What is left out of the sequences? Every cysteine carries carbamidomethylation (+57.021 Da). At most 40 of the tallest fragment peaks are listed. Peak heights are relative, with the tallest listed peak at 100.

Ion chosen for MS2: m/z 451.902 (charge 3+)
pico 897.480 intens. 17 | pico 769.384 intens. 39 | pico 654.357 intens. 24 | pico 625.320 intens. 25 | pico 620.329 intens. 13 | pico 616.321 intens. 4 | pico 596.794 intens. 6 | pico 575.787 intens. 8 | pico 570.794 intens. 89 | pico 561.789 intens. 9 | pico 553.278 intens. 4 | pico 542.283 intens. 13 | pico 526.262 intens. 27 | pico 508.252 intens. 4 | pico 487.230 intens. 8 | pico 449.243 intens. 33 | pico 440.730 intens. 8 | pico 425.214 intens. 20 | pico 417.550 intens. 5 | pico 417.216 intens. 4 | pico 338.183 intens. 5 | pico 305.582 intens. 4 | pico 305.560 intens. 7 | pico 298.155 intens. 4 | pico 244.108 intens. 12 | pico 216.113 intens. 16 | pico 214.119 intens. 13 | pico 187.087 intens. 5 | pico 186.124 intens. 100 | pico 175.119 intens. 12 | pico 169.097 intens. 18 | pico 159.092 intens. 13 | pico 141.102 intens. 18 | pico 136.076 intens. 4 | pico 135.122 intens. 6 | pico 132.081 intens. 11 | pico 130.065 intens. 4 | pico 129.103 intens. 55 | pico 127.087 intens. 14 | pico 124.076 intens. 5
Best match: NVGWKDKTSYR (0.99)
Mods: none
Formula: C60H92N18O18
Matched intensity: 70%
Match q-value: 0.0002
Residues the ladder does not order: none
Fragment ions:
175.119,y1
338.183,y2
425.214,y3
526.262,y4
654.357,y5
769.384,y6
897.480,y7
449.243,y7 2+
542.283,y8 2+
570.794,y9 2+
620.329,y10 2+
214.119,b2
508.252,y4-H2O
440.730,y7-NH3 2+
561.789,y9-H2O 2+
186.124,a2
216.113,internal GW-CO
244.108,internal GW
487.230,internal GWKD
136.076,immonium Y
159.092,immonium W

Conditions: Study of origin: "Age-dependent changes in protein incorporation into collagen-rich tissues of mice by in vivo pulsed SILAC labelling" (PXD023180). The sample was prepared from Mus musculus. Sample conditions: treatment: pulsed SILAC heavy lysine diet. Proteolysis: trypsin. The fragments were produced by HCD.